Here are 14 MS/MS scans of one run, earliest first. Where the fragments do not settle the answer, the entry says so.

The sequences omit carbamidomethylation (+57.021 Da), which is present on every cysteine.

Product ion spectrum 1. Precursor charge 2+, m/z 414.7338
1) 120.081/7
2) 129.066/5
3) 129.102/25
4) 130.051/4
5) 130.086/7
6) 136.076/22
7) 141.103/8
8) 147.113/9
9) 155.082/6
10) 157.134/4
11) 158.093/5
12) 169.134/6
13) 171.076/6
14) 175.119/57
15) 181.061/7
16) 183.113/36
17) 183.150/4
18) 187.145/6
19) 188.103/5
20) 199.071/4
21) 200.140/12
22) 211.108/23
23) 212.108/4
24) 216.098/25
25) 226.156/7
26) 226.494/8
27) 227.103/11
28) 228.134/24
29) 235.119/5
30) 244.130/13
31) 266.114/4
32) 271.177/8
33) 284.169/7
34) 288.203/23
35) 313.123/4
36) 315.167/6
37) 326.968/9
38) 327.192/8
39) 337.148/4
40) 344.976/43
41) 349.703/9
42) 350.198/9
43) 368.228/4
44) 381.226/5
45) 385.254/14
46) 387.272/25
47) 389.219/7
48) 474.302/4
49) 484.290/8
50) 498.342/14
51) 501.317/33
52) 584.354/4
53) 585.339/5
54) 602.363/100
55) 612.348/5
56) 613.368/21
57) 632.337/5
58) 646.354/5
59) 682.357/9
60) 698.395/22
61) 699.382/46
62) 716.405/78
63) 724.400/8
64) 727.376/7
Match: SQDLPLR
Estimated probability: 0.90
Other possibilities: none
Intensity explained: 20%
Peak assignments: 175.119 [y_1]; 288.203 [y_2]; 385.254 [y_3]; 498.342 [y_4]; 613.368 [y_5]; 216.098 [b_2]; 158.093 [y_1-NH3]; 271.177 [y_2-NH3]; 368.228 [y_3-NH3]; 724.400 [y_6-NH3]; 199.071 [b_2-NH3]; 188.103 [a_2]

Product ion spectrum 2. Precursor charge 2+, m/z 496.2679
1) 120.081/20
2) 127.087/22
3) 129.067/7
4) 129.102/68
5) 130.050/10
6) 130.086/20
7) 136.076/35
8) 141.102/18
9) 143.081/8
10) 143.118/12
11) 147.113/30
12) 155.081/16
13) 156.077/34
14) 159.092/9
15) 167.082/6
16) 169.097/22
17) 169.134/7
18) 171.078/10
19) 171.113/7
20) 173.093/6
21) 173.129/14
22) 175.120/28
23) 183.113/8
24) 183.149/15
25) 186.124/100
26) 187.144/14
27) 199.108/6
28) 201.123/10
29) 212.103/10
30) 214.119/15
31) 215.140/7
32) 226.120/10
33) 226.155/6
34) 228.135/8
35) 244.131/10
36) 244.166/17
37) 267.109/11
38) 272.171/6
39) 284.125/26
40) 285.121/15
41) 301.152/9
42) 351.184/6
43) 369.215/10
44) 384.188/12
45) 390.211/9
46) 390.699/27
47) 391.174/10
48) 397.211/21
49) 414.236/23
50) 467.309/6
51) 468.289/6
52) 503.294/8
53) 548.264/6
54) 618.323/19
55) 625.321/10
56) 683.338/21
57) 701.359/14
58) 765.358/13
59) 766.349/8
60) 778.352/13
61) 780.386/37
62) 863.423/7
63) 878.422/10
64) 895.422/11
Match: no confident match

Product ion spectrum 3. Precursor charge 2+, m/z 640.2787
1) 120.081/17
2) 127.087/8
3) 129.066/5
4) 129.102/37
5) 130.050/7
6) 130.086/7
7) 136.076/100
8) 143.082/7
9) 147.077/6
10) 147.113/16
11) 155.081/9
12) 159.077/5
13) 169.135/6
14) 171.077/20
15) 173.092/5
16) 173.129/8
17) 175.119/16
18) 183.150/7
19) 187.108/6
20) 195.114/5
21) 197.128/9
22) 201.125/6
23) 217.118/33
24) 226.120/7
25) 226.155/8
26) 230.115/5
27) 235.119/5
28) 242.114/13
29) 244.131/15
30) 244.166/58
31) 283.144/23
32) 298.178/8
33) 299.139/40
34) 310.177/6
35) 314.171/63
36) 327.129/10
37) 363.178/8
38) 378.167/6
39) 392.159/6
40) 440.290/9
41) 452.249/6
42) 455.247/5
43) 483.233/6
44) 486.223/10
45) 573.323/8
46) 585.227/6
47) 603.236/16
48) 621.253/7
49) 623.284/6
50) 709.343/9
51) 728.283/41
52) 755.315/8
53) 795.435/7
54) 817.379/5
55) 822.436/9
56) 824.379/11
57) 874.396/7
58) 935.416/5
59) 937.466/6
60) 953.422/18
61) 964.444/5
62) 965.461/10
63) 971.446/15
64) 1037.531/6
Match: YYEGADEAAYK
Estimated probability: 0.85
Other possibilities: anything else (0.15)
Intensity explained: 30%
Peak assignments: 147.113 [y_1]; 310.177 [y_2]; 452.249 [y_4]; 824.379 [y_8]; 953.422 [y_9]; 327.129 [b_2]; 129.102 [y_1-H2O]; 130.086 [y_1-NH3]; 935.416 [y_9-H2O]; 299.139 [a_2]; 136.076 [immonium Y]

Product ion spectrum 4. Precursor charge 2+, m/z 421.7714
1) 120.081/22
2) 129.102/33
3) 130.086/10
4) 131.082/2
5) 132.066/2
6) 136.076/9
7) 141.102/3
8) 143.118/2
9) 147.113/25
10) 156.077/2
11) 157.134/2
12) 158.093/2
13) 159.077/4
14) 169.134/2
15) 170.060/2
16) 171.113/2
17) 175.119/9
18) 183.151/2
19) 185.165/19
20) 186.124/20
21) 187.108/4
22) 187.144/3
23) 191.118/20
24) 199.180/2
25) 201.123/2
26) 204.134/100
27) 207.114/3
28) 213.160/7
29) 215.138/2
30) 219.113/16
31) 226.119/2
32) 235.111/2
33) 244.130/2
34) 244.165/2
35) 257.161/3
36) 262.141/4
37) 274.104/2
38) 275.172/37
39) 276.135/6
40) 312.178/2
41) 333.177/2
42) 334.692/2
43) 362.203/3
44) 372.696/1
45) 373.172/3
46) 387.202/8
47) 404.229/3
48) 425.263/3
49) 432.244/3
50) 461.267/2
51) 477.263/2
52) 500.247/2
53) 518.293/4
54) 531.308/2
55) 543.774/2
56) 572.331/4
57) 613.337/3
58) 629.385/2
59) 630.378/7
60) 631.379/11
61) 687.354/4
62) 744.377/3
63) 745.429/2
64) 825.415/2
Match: VLVVVGEK
Estimated probability: 0.80
Other possibilities: anything else (0.20)
Peak assignments: 147.113 [y_1]; 333.177 [y_3]; 432.244 [y_4]; 531.308 [y_5]; 630.378 [y_6]; 213.160 [b_2]; 129.102 [y_1-H2O]; 130.086 [y_1-NH3]; 185.165 [a_2]

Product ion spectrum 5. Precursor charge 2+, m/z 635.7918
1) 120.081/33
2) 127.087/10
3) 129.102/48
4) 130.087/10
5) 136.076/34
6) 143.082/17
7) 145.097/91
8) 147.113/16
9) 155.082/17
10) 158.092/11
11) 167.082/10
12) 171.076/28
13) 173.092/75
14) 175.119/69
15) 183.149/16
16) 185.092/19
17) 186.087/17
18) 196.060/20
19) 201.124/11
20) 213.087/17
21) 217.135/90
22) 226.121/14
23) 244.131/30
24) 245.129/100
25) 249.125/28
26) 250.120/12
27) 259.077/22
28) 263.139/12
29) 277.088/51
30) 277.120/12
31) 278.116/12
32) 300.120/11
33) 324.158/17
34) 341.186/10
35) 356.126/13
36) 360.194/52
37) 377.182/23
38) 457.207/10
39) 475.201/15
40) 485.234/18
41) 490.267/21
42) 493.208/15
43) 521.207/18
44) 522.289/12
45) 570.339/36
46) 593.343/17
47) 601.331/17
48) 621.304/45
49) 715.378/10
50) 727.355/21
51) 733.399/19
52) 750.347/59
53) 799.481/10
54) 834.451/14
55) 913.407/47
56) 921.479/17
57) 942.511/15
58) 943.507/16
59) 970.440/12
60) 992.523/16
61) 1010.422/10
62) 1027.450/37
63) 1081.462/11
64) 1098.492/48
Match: TAANYEMISDR
Estimated probability: 0.99
Other possibilities: none
Intensity explained: 39%
Peak assignments: 175.119 [y_1]; 377.182 [y_3]; 490.267 [y_4]; 621.304 [y_5]; 750.347 [y_6]; 913.407 [y_7]; 457.207 [y_7(2+)]; 1027.450 [y_8]; 1098.492 [y_9]; 173.092 [b_2]; 244.131 [b_3]; 158.092 [y_1-NH3]; 1010.422 [y_8-NH3]; 1081.462 [y_9-NH3]; 155.082 [b_2-H2O]; 226.121 [b_3-H2O]; 145.097 [a_2]; 136.076 [immonium Y]

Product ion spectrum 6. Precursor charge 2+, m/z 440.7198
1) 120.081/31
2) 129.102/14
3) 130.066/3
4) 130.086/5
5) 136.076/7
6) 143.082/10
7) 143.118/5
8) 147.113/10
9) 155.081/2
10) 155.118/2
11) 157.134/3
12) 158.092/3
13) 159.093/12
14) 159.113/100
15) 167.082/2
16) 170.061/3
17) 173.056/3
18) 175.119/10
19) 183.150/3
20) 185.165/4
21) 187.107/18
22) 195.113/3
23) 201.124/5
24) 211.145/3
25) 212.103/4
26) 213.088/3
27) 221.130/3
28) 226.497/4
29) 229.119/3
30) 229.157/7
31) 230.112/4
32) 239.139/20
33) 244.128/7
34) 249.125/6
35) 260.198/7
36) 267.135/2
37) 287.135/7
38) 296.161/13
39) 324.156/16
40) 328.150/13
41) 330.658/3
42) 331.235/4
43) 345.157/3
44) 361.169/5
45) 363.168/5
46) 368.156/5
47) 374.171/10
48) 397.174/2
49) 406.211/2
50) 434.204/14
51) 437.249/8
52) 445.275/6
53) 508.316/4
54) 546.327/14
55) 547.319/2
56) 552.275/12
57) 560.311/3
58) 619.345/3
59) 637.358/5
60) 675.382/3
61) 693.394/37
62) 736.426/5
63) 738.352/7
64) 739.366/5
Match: AAWDYVR
Estimated probability: 0.60
Other possibilities: anything else (0.40)
Peak assignments: 175.119 [y_1]; 437.249 [y_3]; 552.275 [y_4]; 738.352 [y_5]; 143.082 [b_2]; 158.092 [y_1-NH3]; 361.169 [y_5-NH3(2+)]; 136.076 [immonium Y]; 159.093 [immonium W]

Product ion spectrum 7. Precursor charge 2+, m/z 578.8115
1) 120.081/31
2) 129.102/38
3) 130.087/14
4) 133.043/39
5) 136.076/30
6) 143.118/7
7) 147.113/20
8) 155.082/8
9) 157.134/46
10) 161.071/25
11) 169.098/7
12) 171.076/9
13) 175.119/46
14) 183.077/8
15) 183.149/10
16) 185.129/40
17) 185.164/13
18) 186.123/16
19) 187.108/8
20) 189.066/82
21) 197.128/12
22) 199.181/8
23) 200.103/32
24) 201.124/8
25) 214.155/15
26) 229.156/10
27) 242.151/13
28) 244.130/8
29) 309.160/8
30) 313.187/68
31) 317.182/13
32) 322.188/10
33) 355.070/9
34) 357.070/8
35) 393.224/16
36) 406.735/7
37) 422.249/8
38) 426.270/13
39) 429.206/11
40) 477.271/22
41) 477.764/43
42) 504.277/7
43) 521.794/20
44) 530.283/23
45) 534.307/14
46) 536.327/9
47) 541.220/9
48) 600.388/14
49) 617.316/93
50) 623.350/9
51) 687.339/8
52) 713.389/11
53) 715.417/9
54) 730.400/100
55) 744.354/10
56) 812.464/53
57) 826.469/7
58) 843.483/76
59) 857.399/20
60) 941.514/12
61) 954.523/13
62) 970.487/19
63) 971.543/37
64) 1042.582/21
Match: LACPDAILQR
Estimated probability: 0.80
Other possibilities: anything else (0.20)
Peak assignments: 175.119 [y_1]; 600.388 [y_5]; 715.417 [y_6]; 812.464 [y_7]; 406.735 [y_7(2+)]; 185.129 [b_2]; 157.134 [a_2]; 133.043 [immonium C(cam)]

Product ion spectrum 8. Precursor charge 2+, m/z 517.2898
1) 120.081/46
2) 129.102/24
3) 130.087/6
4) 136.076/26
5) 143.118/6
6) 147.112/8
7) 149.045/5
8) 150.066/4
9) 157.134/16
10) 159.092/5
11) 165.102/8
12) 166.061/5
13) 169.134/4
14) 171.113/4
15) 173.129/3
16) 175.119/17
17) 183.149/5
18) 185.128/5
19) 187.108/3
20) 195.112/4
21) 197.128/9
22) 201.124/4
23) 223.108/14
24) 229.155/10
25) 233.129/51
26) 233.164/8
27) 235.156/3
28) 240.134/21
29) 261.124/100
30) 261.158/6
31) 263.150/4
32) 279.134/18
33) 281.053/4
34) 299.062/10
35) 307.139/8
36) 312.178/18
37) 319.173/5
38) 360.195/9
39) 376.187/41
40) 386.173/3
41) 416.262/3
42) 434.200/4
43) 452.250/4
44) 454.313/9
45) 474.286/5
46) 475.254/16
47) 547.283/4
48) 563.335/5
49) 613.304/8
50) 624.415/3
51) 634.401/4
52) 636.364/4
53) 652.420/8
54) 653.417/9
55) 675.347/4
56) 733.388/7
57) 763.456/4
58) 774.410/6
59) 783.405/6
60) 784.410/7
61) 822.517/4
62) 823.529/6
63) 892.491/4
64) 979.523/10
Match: not identified

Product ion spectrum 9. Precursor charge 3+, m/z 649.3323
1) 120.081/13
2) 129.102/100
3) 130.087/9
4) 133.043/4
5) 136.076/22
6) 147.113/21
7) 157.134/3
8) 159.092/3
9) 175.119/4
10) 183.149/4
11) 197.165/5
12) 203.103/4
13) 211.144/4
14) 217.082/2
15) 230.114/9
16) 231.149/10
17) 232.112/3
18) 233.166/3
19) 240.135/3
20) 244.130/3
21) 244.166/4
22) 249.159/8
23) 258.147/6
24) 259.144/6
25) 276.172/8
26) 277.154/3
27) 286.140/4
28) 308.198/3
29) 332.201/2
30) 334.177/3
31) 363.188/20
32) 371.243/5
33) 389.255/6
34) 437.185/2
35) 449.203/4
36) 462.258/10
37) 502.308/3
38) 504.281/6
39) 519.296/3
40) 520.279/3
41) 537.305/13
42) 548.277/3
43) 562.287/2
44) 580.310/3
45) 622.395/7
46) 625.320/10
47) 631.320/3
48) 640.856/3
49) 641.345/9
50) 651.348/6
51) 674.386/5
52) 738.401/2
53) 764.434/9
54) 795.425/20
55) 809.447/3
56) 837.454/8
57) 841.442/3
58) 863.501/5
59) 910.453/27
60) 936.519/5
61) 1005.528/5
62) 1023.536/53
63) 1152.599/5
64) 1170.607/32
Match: KPWLGANQEDGVAGFGTAK
Estimated probability: 0.60
Other possibilities: anything else (0.40)
Peak assignments: 147.113 [y_1]; 580.310 [y_6]; 651.348 [y_7]; 129.102 [y_1-H2O]; 130.087 [y_1-NH3]; 562.287 [y_6-H2O]; 120.081 [immonium F]; 159.092 [immonium W]

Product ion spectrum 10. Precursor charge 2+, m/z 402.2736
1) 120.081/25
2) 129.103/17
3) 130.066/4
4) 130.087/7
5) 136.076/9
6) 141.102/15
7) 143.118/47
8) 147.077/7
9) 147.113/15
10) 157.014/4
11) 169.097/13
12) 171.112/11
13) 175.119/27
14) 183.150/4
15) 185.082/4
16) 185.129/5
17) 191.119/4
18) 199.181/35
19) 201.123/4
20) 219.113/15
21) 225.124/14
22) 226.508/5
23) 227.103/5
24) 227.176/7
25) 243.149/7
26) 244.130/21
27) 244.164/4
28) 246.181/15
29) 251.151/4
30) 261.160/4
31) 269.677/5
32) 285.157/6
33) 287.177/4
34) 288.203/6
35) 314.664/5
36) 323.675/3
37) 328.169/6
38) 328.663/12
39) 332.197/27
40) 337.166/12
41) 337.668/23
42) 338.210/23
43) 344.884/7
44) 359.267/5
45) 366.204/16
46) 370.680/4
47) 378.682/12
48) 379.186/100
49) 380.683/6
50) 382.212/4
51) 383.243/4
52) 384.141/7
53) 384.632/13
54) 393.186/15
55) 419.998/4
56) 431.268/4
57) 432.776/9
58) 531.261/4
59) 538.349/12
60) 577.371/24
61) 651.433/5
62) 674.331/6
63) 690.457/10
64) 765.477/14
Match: IIAFLVK
Estimated probability: 0.80
Other possibilities: anything else (0.20)
Peak assignments: 147.113 [y_1]; 246.181 [y_2]; 359.267 [y_3]; 577.371 [y_5]; 690.457 [y_6]; 227.176 [b_2]; 129.103 [y_1-H2O]; 130.087 [y_1-NH3]; 199.181 [a_2]; 120.081 [immonium F]

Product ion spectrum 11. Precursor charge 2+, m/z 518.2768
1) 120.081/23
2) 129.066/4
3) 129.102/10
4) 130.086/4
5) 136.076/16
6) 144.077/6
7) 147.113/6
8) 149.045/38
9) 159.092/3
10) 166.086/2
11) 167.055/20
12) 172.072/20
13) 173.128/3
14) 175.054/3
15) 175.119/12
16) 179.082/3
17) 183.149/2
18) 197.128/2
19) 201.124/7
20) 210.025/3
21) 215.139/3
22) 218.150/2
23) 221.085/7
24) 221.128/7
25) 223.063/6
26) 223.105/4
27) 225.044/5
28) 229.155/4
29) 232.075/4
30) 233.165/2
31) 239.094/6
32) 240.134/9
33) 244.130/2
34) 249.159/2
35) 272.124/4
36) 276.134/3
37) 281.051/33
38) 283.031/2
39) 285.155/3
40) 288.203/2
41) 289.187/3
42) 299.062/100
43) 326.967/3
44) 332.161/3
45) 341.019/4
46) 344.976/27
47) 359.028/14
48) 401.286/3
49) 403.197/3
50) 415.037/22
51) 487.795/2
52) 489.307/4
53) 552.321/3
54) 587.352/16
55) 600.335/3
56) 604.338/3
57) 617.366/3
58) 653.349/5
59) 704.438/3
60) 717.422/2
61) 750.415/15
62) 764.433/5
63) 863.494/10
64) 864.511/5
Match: VGDFLSQAAK
Estimated probability: 0.75
Other possibilities: anything else (0.25)
Peak assignments: 147.113 [y_1]; 218.150 [y_2]; 289.187 [y_3]; 617.366 [y_6]; 764.433 [y_7]; 272.124 [b_3]; 130.086 [y_1-NH3]; 201.124 [y_2-NH3]; 600.335 [y_6-NH3]; 129.102 [a_2]; 244.130 [a_3]; 120.081 [immonium F]

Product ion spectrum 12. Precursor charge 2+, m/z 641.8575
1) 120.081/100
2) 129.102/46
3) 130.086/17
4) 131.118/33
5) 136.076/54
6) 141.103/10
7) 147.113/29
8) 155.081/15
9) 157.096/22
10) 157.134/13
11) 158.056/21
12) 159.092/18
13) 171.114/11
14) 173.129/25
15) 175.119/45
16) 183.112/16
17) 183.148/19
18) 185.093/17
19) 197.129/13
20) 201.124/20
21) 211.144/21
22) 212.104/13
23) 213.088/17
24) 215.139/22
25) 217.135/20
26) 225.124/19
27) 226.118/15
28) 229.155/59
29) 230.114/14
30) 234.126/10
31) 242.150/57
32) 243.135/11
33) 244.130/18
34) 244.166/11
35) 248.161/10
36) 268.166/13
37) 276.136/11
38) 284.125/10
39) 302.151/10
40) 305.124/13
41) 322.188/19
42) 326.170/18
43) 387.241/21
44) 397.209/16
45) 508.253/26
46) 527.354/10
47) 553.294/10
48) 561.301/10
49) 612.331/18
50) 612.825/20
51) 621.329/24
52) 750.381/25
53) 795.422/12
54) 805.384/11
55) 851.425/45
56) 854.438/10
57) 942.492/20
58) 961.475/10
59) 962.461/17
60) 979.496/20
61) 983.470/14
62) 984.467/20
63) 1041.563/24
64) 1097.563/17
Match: LQVFLESFATK
Estimated probability: 0.95
Other possibilities: none
Intensity explained: 25%
Peak assignments: 147.113 [y_1]; 248.161 [y_2]; 553.294 [y_5]; 795.422 [y_7]; 942.492 [y_8]; 1041.563 [y_9]; 242.150 [b_2]; 129.102 [y_1-H2O]; 130.086 [y_1-NH3]; 225.124 [b_2-NH3]; 120.081 [immonium F]

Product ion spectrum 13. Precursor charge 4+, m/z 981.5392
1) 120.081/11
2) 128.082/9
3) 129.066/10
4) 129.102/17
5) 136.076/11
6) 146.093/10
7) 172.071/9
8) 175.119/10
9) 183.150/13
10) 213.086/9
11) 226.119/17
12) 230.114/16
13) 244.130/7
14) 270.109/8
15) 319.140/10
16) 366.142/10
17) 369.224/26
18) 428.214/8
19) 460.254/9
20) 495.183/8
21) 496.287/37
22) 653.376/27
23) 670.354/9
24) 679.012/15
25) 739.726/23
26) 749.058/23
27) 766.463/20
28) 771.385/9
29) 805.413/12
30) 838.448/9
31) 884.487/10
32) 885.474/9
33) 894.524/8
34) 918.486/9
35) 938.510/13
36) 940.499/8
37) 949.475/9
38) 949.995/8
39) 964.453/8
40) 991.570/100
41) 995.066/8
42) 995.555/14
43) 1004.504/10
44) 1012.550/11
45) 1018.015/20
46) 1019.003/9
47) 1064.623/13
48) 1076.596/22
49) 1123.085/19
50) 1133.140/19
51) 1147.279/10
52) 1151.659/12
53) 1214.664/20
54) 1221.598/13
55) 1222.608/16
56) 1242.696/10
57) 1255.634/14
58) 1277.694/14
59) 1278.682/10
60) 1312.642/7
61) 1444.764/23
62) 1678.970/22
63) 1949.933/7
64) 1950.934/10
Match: no peptide assigned

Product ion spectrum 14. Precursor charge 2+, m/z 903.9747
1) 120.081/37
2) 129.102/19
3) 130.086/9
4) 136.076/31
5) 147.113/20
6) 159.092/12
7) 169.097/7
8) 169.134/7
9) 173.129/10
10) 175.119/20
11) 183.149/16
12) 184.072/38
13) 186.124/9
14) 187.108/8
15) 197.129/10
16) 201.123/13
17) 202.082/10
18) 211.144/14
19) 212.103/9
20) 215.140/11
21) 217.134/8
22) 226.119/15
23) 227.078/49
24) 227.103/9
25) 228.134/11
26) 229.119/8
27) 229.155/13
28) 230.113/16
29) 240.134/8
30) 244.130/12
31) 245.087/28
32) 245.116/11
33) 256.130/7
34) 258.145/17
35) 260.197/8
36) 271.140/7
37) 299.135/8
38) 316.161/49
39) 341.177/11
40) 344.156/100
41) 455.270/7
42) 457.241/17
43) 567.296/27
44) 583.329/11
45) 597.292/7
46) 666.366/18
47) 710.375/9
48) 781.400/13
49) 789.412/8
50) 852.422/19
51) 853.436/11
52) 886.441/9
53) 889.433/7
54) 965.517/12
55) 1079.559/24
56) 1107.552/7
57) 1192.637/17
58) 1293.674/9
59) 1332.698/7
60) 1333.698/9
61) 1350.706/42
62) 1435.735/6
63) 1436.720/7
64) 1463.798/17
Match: none found

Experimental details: Derived from Sporothrix sp. Cleavage enzyme: trypsin. Spectra were recorded on Orbitrap Exploris 480 using HCD fragmentation.